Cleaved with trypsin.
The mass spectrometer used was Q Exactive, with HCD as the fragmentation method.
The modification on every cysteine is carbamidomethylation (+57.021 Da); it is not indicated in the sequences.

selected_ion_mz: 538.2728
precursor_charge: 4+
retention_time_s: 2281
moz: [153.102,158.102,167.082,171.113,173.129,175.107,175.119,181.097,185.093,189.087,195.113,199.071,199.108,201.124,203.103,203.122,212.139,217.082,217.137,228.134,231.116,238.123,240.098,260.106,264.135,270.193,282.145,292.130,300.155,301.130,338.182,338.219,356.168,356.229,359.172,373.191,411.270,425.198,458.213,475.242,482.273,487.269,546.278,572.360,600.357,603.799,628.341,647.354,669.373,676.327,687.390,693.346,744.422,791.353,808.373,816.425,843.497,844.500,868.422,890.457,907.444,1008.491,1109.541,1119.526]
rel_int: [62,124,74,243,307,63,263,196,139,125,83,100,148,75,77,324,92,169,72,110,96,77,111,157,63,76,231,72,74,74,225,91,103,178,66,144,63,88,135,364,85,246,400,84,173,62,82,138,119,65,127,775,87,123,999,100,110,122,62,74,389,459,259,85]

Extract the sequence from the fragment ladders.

Charge 4+ and m/z 538.2728 put the neutral mass of the precursor at 2149.062 Da.

Reading from the C-terminal end, the y series starts at water plus a proton (19.018):
y1 175.119: +156.101 = R
y2 338.182: +163.063 = Y
y3 475.242: +137.060 = H
y4 546.278: +71.036 = A
y5 693.346: +147.068 = F
y6 808.373: +115.027 = D
y7 907.444: +99.071 = V
y8 1008.491: +101.047 = T
y9 1109.541: +101.050 = T
From the end of the y ladder to the whole peptide (MH+): 1040.53 = a gap that this step does not resolve

b ladder, read from the N-terminal end, beginning with a proton (1.007):
b? 356.229: +355.222 = a gap that this step does not resolve
b? 487.269: +131.040 = M
b? 600.357: +113.088 = L/I
b? 687.390: +87.033 = S
b? 816.425: +129.035 = E

The complement of y 1109.541 lies 225.11 from b 816.425: maybe P + Q; order not shown

These steps get as far as <355.222>MLSE<225.11>TTVDFAHYR, leaving the gaps open. Leu and Ile weigh the same, so both are written L.

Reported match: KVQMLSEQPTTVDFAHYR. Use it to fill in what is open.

The gap of 355.222 is KVQ, calculated 355.222.
The gap of 225.11 is QP, calculated 225.111.
Peptide mass: 2149.063 Da (calculated).

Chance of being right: 99%
Ion assignments:
171.113 → internal-PT-CO
173.129 → internal-LS-CO
175.107 → internal-TT-CO
175.119 → y1
181.097 → internal-PT-H2O
185.093 → internal-TT-H2O
189.087 → internal-SE-CO
199.071 → internal-SE-H2O
199.108 → internal-PT
201.124 → internal-LS
203.103 → internal-TT
217.082 → internal-SE
228.134 → internal-VQ
238.123 → y3++
260.106 → internal-QM
282.145 → internal-PTT-H2O
300.155 → internal-PTT
301.130 → internal-HY
338.182 → y2
338.219 → b3-H2O
356.229 → b3
359.172 → internal-VQM
373.191 → internal-QML
458.213 → y3-NH3
475.242 → y3
487.269 → b4
546.278 → y4
572.360 → a5
600.357 → b5
603.799 → y10++
669.373 → b6-H2O
676.327 → y5-NH3
687.390 → b6
693.346 → y5
791.353 → y6-NH3
808.373 → y6
816.425 → b7
907.444 → y7
1008.491 → y8
1109.541 → y9